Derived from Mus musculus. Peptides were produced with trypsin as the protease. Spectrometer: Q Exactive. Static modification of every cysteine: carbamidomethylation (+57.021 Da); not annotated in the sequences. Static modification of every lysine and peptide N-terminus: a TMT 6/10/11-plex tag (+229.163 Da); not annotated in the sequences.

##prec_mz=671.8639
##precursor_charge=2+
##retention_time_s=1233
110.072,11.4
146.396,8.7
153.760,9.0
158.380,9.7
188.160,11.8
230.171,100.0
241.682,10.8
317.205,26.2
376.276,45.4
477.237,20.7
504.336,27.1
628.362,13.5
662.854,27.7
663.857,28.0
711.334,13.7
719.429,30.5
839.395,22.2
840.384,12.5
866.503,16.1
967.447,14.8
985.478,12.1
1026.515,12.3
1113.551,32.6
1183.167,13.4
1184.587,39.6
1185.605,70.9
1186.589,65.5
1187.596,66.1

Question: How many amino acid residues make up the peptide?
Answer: 7 residues long.

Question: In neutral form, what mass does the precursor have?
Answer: 1341.713 Da, i.e. (m/z − 1.00728) × 2.

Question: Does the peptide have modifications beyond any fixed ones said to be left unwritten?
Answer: None to report.

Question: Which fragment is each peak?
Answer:
376.276  y1 +K
504.336  y2 +Q
719.429  y4 +SQ
866.503  y5 +F
1026.515  y6 +C
317.205  b1 +S
477.237  b2 +C
711.334  b4 +FS
839.395  b5 +Q
967.447  b6 +Q
662.854  prec-H2O²⁺
230.171  intact tag

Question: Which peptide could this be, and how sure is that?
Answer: SCFSQQK
Est. probability: 99%
Next best: none

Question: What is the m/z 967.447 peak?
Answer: The identity of the m/z 967.447 peak is b6: the first 6 residues (SCFSQQ), charge 1+.

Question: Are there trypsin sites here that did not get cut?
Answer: No, none.

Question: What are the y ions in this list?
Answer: y1, y2, y4, y5 and y6.

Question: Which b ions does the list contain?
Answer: b1, b2, b4, b5 and b6.